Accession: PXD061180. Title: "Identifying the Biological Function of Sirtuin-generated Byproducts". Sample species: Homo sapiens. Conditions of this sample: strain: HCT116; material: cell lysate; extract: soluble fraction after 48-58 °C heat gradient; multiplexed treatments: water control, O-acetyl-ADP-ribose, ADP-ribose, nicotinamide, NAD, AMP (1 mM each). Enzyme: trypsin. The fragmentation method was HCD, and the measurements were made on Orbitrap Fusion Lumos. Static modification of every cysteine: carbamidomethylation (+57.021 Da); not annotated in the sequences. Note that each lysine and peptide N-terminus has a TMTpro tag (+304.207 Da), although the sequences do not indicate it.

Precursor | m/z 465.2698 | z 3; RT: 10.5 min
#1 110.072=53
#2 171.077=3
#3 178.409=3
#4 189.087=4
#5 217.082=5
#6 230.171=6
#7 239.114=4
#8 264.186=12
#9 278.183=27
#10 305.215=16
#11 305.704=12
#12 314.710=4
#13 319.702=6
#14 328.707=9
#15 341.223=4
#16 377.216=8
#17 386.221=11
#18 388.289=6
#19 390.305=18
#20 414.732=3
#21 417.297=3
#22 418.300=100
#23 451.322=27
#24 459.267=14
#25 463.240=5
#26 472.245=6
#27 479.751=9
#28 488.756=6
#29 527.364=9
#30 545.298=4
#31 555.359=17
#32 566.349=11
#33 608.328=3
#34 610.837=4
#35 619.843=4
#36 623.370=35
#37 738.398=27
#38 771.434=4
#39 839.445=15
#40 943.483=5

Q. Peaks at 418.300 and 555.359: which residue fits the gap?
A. That is a gap of 137.059, so it matches histidine (H) (residue mass 137.059).

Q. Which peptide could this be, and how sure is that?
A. LHTDGDK
How sure: confident, 99%

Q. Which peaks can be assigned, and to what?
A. {"y1": 451.322, "y2": 566.349, "y3": 623.370, "y4": 738.398, "y5": 839.445, "y6(2+)": 488.756, "b1": 418.300, "b2": 555.359, "b2(2+)": 278.183, "b3(2+)": 328.707, "b4": 771.434, "b4(2+)": 386.221, "b5(2+)": 414.732, "b6": 943.483, "b6(2+)": 472.245, "y6-H2O(2+)": 479.751, "b3-H2O(2+)": 319.702, "b4-H2O(2+)": 377.216, "b6-H2O(2+)": 463.240, "a1": 390.305, "a2": 527.364, "parent-H2O(3+)": 459.267, "internal-TD-CO": 189.087, "internal-TD": 217.082, "internal-HT": 239.114, "imm(H)": 110.072, "intact tag": 305.215}

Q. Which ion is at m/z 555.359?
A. That's b2 at m/z 555.359, in other words the first 2 residues (LH), charge 1+.